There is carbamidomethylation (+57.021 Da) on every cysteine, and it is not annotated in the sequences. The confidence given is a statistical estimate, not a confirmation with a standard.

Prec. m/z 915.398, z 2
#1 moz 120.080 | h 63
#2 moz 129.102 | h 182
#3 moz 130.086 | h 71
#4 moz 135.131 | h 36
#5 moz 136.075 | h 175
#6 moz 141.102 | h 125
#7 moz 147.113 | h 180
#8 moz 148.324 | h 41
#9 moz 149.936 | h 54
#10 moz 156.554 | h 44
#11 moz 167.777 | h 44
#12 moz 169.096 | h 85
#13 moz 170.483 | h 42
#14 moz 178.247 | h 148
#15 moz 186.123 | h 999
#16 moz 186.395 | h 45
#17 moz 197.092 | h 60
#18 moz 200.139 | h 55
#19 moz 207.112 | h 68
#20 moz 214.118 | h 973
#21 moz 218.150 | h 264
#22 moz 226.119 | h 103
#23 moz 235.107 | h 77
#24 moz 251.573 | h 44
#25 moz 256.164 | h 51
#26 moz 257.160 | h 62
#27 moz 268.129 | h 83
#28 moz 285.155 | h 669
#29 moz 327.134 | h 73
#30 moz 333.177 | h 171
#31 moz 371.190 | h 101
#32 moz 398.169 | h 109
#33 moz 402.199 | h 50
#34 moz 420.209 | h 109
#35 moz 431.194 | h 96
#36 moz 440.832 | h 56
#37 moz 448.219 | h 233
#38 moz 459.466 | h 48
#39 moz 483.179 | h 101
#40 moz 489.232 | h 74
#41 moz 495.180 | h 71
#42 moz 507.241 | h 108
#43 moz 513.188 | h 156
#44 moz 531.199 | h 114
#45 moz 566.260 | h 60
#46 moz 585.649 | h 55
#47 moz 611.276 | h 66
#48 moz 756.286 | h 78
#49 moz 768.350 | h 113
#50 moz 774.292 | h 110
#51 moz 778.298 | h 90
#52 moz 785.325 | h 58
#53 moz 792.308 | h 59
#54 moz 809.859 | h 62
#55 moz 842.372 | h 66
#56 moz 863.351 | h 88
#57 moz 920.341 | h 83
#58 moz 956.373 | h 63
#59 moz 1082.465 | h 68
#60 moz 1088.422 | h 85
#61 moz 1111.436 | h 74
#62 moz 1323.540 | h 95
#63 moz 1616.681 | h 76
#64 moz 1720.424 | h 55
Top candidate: NVAYYIDQAGGFSSDAK with an aluminium ion in place of three protons (+23.958 Da) (unlocalised), good
What each peak is: a2 at 186.123 | b2 at 214.118 | b3 at 285.155 | y2 at 218.150 | b4 at 448.219 | y1-H2O at 129.102 | y1 at 147.113 | imm. Y at 136.075 | y3 at 333.177 | y8 at 768.350 | int(AYY) at 398.169 | y4 at 420.209 | y5 at 507.241 | b4-NH3 at 431.194 | b7 at 863.351 | y11-H2O at 1088.422 | b3-NH3 at 268.129 | int(AY) at 235.107 | y15 at 1616.681 | y5-H2O at 489.232 | int(YY) at 327.134 | y1-NH3 at 130.086 | int(AY-CO) at 207.112 | b5 at 611.276 | imm. F at 120.080 | a3 at 257.160 | b2-NH3 at 197.092 | y2-H2O at 200.139 | y4-H2O at 402.199

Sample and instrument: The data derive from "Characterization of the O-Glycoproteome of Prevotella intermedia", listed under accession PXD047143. Source species: Prevotella intermedia ATCC 25611 = DSM 20706. Proteolytic enzyme: trypsin. The instrument used was Orbitrap Fusion Lumos.